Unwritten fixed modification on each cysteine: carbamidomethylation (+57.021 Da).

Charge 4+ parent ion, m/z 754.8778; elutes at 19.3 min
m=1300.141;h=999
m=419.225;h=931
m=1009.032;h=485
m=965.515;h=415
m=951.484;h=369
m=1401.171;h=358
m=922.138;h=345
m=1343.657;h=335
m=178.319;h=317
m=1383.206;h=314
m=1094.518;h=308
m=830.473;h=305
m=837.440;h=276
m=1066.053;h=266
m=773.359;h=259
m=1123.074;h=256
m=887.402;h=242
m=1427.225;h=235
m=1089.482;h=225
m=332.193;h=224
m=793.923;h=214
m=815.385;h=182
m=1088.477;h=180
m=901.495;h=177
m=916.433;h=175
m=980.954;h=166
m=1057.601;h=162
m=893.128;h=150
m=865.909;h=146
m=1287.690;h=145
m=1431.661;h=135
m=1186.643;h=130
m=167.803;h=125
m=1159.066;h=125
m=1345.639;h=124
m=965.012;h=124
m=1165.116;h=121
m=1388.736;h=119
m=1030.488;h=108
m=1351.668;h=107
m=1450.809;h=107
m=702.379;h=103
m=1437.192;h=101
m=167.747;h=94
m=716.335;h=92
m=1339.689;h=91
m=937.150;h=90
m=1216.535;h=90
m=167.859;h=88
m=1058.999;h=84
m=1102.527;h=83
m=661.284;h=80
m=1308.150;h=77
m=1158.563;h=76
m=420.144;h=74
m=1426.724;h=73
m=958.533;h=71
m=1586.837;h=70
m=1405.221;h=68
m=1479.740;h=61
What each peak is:
c(3)	332.193
c(4)	419.225
y(6)	661.284
c(7)	702.379
z(13)^2	716.335
z(7)	773.359
c(16)^2	793.923
z(15)^2	815.385
c(8)	830.473
c(17)^2	837.440
z(16)^2	865.909
z(8)	887.402
z(17)^2	916.433
c(28)^3	951.484
c(10)	958.533
c(19)^2	965.515
z(18)^2	980.954
c(20)^2	1009.032
z(19)^2	1030.488
c(11)	1057.601
z(20)^2	1058.999
c(21)^2	1066.053
z(10)	1088.477
z(10)+1	1089.482
z(21)^2	1094.518
y(21)^2	1102.527
c(22)^2	1123.074
z(22)^2	1158.563
z(22)^2 iso1	1159.066
c(12)	1186.643
z(11)	1216.535
c(13)	1287.690
z(25)^2	1300.141
y(25)^2	1308.150
c(26)^2	1339.689
z(26)^2	1343.657
z(12)+1	1345.639
y(26)^2	1351.668
c(27)^2	1383.206
c(14)	1388.736
z(27)^2	1401.171
c(28)^2	1426.724
c(28)^2 iso1	1427.225
z(13)	1431.661
c(16)	1586.837
Likeliest peptide: KADSSPVKAGVETTTPSKQSNNKYAASSY
Confidence: confident
Modified residues: none
Molecular formula: C128H206N36O48
Error: +1.2 ppm
Cleavages seen: 22 of 28
Measured neutral mass: 3015.482 Da

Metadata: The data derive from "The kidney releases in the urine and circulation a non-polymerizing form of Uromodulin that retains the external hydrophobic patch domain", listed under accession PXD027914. The sample originates from Homo sapiens. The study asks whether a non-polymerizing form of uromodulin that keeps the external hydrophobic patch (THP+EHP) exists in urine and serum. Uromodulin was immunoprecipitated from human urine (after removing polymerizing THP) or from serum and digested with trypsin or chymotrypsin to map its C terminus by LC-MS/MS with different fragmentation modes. Sample details: method: Orbitrap Fusion Lumos, chymotrypsin digest, EThcD. The enzyme used for digestion was chymotrypsin. Fragmentation technique: EThcD.